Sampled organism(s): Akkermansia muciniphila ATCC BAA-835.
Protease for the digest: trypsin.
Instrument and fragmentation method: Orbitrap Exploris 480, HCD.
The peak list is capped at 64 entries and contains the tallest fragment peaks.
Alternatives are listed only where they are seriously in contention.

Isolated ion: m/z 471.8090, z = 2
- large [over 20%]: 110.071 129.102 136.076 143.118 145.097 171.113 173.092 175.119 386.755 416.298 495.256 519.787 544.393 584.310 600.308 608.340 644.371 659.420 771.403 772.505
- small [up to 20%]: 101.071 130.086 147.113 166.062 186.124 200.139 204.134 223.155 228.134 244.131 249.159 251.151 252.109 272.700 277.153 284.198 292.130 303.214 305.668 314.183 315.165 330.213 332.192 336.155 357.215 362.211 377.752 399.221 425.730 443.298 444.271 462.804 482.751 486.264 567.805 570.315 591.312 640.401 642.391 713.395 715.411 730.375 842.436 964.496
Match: GLIDKLKR
How sure: very strong
PTMs: none
Formula: C42H79N13O11
Precursor error: +1.3 ppm
Protein match: Phage holin family protein (Amuc_0163, B2ULW3)
Species: Akkermansia muciniphila
Observed mass: 941.603 Da
Order taken from the database: none
Ions assigned: y1+ +R 175.119; y2+ +K 303.214; y3+ +L 416.298; y4+ +K 544.393; y4++ 272.700; y5+ +D 659.420; y5++ 330.213; y6+ +I 772.505; y6++ 386.755; y7++ +L 443.298; b2+ +GL 171.113; b3+ +I 284.198; b4+ +D 399.221; b6+ +KL 640.401; y5-NH3+ 642.391; y6-H2O++ 377.752; a2+ 143.118; p-H2O++ 462.804; IDK internal 357.215
Probable second peptide in the scan: LHDKGSIGIGGHINPVDR [z=4] - b2+ 251.151; y4+ 486.264; y5+ 600.308; y6+ 713.395; y9+ 964.496